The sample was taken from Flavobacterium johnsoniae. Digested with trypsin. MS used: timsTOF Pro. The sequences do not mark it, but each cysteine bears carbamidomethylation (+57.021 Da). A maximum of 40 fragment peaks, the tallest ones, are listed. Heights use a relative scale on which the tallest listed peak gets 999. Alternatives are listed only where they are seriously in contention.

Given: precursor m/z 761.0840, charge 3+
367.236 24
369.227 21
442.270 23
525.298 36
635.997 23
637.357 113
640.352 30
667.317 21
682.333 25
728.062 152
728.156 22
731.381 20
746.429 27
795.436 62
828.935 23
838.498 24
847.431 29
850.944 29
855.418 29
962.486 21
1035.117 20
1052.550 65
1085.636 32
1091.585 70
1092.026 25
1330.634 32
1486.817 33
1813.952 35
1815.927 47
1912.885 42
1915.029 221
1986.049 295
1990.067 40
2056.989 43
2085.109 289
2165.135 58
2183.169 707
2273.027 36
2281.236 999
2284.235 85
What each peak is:
* 637.357 = y5
* 795.436 = y7
* 1052.550 = y9
* 1330.634 = y11
* 850.944 = y15^2
* 1813.952 = y16
* 1915.029 = y17
* 1986.049 = y18
* 2085.109 = y19
* 1091.585 = y20^2
* 728.062 = y20^3
* 367.236 = b4
* 838.498 = b9
* 1486.817 = b14
* 2165.135 = y20-NH3
* 2281.236 = prec
Best match: VPVATIGTVLYDKEGTEFTIK - 99%
Monoisotopic mass: 2280.2253 Da; Share of listed intensity explained: 64%; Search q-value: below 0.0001; Species: Flavobacterium johnsoniae